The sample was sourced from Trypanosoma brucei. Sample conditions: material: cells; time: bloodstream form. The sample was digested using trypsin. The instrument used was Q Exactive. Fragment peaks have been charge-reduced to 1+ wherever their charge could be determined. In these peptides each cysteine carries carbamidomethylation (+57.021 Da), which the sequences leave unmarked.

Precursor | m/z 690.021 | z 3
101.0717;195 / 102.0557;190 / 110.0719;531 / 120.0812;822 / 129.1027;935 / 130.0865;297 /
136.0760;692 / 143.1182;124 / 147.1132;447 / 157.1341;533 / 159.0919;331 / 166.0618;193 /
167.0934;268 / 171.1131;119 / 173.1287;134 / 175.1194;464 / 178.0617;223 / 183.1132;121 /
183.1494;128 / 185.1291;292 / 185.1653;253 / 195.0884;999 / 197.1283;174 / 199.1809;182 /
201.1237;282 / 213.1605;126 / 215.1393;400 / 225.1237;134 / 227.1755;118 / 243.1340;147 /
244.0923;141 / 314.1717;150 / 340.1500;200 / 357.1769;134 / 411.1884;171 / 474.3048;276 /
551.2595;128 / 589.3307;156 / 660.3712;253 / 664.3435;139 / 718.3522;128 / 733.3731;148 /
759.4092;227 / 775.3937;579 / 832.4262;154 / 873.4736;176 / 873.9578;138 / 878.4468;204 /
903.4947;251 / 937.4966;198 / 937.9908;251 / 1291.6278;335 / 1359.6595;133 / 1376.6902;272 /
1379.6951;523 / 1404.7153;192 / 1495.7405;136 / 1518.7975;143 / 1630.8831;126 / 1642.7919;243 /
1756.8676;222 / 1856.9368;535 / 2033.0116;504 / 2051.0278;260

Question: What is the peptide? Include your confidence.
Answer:
1. GHQDIILDCLKDADVSIR: 99%

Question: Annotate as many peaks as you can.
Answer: 101.0717 = immonium Q, 110.0719 = immonium H, 167.0934 = a2, 175.1194 = y1, 195.0884 = b2, 357.1769 = internal QDI, 474.3048 = y4, 551.2595 = b5, 589.3307 = y5, 660.3712 = y6, 664.3435 = b6, 759.4092 = y13^2, 775.3937 = y7, 873.4736 = y15^2, 903.4947 = y8, 937.4966 = y16^2, 937.9908 = y16^2+i, 1291.6278 = y11, 1404.7153 = y12, 1630.8831 = y14, 1856.9368 = y16-NH3

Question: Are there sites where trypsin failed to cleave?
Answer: It contains 1, located after K11.

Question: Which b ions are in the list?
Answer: b2, b5 and b6.